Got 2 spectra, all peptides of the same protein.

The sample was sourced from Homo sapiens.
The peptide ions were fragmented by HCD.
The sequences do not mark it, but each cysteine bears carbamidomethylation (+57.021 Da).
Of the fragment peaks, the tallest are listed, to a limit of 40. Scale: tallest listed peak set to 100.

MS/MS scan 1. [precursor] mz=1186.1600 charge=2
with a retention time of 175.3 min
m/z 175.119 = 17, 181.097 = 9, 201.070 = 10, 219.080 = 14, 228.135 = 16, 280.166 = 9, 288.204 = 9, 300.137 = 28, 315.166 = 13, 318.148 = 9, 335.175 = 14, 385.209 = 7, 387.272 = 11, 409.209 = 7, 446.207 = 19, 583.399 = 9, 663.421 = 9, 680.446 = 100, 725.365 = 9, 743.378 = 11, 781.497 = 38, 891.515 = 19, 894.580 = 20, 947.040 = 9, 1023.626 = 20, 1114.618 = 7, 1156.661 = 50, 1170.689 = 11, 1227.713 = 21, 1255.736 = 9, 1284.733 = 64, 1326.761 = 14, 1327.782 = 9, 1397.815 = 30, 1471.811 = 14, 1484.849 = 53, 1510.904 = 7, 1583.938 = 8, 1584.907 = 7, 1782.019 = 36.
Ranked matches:
1) KM(+15.99)SVQPTVSLGGFEITPPVVLR 99%
Interpreted peaks: 175.119 y1+, 228.135 VQ internal, 288.204 y2+, 315.166 SVQ internal, 335.175 a3+, 385.209 PTVS internal, 387.272 y3+, 583.399 y5+, 663.421 y6-NH3+, 680.446 y6+, 781.497 y7+, 891.515 y17++, 894.580 y8+, 1023.626 y9+, 1170.689 y10+, 1227.713 y11+, 1284.733 y12+, 1397.815 y13+, 1484.849 y14+, 1782.019 y17+

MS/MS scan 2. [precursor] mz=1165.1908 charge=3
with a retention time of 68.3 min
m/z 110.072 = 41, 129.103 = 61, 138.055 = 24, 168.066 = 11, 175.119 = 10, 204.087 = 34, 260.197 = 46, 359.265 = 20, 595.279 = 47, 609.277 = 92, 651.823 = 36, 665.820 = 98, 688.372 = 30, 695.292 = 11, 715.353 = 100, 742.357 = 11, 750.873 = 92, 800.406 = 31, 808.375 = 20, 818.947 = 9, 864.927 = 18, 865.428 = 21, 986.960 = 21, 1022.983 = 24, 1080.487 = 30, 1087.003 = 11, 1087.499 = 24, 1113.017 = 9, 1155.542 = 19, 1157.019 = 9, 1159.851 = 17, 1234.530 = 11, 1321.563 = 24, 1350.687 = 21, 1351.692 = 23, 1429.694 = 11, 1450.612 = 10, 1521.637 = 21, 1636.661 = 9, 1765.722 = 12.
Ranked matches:
1) CGSGPVHISGQHLVAVEEDAESEDEEEEDVKL 99%
Interpreted peaks: 110.072 immonium H, 260.197 y2+, 359.265 y3+, 609.277 b12++, 665.820 b13++, 695.292 b7+, 715.353 b14++, 742.357 b15-NH3++, 750.873 b15++, 800.406 b16++, 808.375 b8+, 864.927 b17++, 865.428 b17++ iso1, 986.960 b19++, 1080.487 b11+, 1087.003 b21++, 1087.499 b21++ iso1, 1234.530 y10+, 1321.563 y11+, 1429.694 b14+, 1450.612 y12+, 1521.637 y13+, 1636.661 y14+, 1765.722 y15+

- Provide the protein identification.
  Nucleophosmin (NPM1, P06748).

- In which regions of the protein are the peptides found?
  KMSVQPTVSLGGFEITPPVVLR (80-101), CGSGPVHISGQHLVAVEEDAESEDEEEEDVKL (104-135).

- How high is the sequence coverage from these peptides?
  Coverage by residue: 54 of 294 (18%).